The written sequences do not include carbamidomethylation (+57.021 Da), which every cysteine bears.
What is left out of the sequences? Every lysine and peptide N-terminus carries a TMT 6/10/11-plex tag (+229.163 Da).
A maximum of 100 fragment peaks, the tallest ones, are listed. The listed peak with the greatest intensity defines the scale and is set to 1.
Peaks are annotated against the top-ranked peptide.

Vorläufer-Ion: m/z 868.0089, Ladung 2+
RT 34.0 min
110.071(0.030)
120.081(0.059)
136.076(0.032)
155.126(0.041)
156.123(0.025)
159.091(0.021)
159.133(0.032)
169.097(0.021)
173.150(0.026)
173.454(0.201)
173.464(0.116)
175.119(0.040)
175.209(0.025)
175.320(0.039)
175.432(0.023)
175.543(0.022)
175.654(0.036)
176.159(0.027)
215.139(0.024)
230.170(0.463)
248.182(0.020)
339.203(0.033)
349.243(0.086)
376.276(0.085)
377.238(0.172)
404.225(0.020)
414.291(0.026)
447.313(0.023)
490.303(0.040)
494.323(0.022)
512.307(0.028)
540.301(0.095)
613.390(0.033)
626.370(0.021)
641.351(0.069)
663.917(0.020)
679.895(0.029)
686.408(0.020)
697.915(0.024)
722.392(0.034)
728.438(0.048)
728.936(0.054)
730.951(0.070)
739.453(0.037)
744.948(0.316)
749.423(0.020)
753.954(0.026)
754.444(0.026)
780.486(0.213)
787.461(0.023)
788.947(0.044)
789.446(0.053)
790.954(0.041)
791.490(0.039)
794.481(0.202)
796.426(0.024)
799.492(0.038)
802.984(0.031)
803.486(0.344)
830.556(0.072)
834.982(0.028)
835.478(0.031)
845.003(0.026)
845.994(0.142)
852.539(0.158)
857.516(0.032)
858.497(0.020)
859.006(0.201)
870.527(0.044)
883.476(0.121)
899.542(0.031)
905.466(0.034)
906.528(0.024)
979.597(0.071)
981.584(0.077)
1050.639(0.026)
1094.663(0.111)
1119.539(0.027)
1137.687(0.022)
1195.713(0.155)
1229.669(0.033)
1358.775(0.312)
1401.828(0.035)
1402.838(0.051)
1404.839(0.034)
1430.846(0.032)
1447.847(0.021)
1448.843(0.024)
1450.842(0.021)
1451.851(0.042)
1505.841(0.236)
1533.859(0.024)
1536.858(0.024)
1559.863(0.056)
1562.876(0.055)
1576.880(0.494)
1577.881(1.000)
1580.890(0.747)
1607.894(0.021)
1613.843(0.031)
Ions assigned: y3 +KVE(+21.98) 626.37, y4 +L 739.45, y5 +I 852.54, y6 +E 981.58, y7 +I 1094.66, y8 +T 1195.71, y9 +Y 1358.78, y9(2+) 679.90, b1 +F 377.24, b2 +Y 540.30, b3 +T 641.35, b4 +I 754.44, b5 +E 883.48, a1 349.24, a2 512.31, precursor-18(2+) 859.01, imm. F 120.08, imm. Y 136.08, intact tag 230.17
Best hit: FYTIEILKVE + a sodium ion in place of a proton (+21.982 Da) (site open)
How sure: 90%
Could also be: -
Protein match: Prolactin-inducible protein (PIP, P12273)
Protein positions: 137-146
Taxon: Homo sapiens

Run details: The material is from Homo sapiens. Sample details: material: sperm from semen; clinical group: normal. The peptides come from proteins digested with trypsin. For these measurements the instrument was Orbitrap Fusion and fragmentation was done by HCD.